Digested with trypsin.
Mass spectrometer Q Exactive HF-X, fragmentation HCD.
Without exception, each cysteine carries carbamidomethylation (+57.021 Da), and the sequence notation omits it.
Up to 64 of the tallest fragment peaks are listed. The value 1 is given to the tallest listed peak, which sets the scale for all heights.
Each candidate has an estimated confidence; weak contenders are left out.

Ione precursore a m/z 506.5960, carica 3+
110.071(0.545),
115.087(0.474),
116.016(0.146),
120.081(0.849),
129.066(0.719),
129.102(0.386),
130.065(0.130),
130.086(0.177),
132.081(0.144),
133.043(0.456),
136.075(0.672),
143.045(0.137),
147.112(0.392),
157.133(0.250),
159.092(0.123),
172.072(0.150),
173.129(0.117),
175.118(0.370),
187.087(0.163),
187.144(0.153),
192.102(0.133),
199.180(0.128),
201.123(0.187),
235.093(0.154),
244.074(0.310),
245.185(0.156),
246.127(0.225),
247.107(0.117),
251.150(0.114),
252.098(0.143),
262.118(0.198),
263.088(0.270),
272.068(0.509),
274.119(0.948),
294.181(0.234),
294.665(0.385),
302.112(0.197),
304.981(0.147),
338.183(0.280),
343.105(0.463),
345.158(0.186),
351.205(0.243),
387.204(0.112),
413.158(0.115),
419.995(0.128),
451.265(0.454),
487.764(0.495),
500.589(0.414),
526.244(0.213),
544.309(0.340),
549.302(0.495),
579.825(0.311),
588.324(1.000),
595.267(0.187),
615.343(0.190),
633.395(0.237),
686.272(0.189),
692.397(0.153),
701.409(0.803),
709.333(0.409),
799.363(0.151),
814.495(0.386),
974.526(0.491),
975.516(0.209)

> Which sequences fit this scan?
QCAALCLLHLYR 0.99

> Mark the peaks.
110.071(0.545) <Imm-H>,
115.087(0.474) <unknown>,
116.016(0.146) <unknown>,
120.081(0.849) <unknown>,
129.066(0.719) <unknown>,
129.102(0.386) <unknown>,
130.065(0.130) <unknown>,
130.086(0.177) <unknown>,
132.081(0.144) <unknown>,
133.043(0.456) <Imm-C(cam)>,
136.075(0.672) <Imm-Y>,
143.045(0.137) <unknown>,
147.112(0.392) <unknown>,
157.133(0.250) <unknown>,
159.092(0.123) <unknown>,
172.072(0.150) <unknown>,
173.129(0.117) <unknown>,
175.118(0.370) <y1>,
187.087(0.163) <unknown>,
187.144(0.153) <unknown>,
192.102(0.133) <unknown>,
199.180(0.128) <unknown>,
201.123(0.187) <unknown>,
235.093(0.154) <unknown>,
244.074(0.310) <unknown>,
245.185(0.156) <unknown>,
246.127(0.225) <int. LC-CO>,
247.107(0.117) <unknown>,
251.150(0.114) <int. LH>,
252.098(0.143) <unknown>,
262.118(0.198) <unknown>,
263.088(0.270) <unknown>,
272.068(0.509) <b2-NH3>,
274.119(0.948) <int. LC>,
294.181(0.234) <unknown>,
294.665(0.385) <y4++>,
302.112(0.197) <unknown>,
304.981(0.147) <unknown>,
338.183(0.280) <y2>,
343.105(0.463) <b3-NH3>,
345.158(0.186) <int. ALC>,
351.205(0.243) <y5++>,
387.204(0.112) <int. LCL>,
413.158(0.115) <b4-H2O>,
419.995(0.128) <unknown>,
451.265(0.454) <y3>,
487.764(0.495) <y7++>,
500.589(0.414) <precursor-H2O+++>,
526.244(0.213) <b5-H2O>,
544.309(0.340) <y8++>,
549.302(0.495) <unknown>,
579.825(0.311) <y9++>,
588.324(1.000) <y4>,
595.267(0.187) <unknown>,
615.343(0.190) <y10++>,
633.395(0.237) <unknown>,
686.272(0.189) <b6-H2O>,
692.397(0.153) <unknown>,
701.409(0.803) <y5>,
709.333(0.409) <unknown>,
799.363(0.151) <b7-H2O>,
814.495(0.386) <y6>,
974.526(0.491) <y7>,
975.516(0.209) <unknown>

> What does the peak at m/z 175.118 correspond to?
Ion: y1. m/z: 175.118. Corresponds to the last residue (R), charge 1+.